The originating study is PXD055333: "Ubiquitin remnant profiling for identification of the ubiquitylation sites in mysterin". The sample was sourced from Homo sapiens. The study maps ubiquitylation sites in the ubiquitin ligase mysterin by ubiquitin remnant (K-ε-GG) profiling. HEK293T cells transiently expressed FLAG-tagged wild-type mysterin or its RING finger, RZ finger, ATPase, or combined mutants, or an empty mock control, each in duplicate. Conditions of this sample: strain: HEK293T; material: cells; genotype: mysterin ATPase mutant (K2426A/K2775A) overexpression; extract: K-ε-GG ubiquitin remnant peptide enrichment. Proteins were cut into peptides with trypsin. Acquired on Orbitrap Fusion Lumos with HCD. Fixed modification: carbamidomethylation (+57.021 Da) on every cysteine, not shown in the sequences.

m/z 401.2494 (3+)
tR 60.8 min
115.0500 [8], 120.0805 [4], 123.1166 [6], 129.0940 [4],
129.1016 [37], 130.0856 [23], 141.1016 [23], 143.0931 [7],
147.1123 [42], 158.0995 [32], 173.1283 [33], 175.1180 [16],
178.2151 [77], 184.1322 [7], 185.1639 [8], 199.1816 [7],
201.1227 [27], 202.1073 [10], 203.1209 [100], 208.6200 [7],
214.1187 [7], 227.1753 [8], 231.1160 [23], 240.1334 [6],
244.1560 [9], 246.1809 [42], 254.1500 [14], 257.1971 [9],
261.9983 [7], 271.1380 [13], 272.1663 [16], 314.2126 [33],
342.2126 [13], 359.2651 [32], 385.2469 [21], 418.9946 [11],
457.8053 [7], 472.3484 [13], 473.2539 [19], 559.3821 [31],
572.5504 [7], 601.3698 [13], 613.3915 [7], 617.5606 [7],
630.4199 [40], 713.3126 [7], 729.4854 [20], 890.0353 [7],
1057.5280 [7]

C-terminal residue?
It is lysine (K).

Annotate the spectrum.
147.1123	y_1 +K
246.1809	y_2 +V
359.2651	y_3 +L
472.3484	y_4 +L
559.3821	y_5 +S
630.4199	y_6 +A
729.4854	y_7 +V
231.1160	b_2 +MV
473.2539	b_3 +K[+114.0429]
129.1016	y_1-H2O
130.0856	y_1-NH3
613.3915	y_6-NH3
203.1209	a_2
601.3698	precursor²⁺
173.1283	int. SL-CO
199.1816	int. LL-CO
201.1227	int. SL
227.1753	int. LL
342.2126	int. VK[+114.0429]
385.2469	int. ASLL

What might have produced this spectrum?
- MVK[+114.0429]VASLLVK: confident

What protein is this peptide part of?
Hypoxanthine-guanine phosphoribosyltransferase (HPRT1, P00492), residues 157 to 166.